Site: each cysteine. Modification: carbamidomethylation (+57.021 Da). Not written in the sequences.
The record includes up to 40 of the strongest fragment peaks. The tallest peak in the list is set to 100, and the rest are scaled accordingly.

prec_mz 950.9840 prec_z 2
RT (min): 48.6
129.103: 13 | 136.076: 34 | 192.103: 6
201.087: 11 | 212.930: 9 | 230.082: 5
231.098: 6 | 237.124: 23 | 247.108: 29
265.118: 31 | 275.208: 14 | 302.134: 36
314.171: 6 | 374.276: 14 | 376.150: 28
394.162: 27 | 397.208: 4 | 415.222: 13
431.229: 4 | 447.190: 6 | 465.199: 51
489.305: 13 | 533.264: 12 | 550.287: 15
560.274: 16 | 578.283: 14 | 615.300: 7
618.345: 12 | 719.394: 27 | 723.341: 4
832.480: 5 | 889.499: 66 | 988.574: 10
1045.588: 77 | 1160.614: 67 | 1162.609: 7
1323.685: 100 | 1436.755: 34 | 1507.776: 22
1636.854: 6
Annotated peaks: 129.103 (y1-H2O); 136.076 (Y immonium); 201.087 (int EA); 231.098 (int TE); 237.124 (a2); 247.108 (b2-H2O); 265.118 (b2); 275.208 (y2); 302.134 (int TEA); 314.171 (int EAL); 374.276 (y3); 376.150 (b3-H2O); 394.162 (b3); 415.222 (int TEAL); 447.190 (b4-H2O); 465.199 (b4); 489.305 (y4); 550.287 (a5); 560.274 (b5-H2O); 578.283 (b5); 618.345 (y5); 719.394 (y6); 723.341 (b6-H2O); 832.480 (y7); 889.499 (y8); 988.574 (y9); 1045.588 (y10); 1160.614 (y11); 1323.685 (y12); 1436.755 (y13); 1636.854 (y15)
Putative peptide: YTEALYDGVGLTEDVKK
Estimated confidence: 0.99
PTMs: none
Calculated monoisotopic mass: 1899.9466 Da
Mass error: +3.6 ppm
Intensity explained: 91%
Backbone bonds with an ion: 14 of 16
Order taken from the database: Y1-T2

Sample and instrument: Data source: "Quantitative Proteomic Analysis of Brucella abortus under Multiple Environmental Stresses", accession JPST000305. The material is from Brucella abortus. Sample details: strain: 104-M; material: cells. Proteolysis: trypsin. Spectrometer: Q Exactive.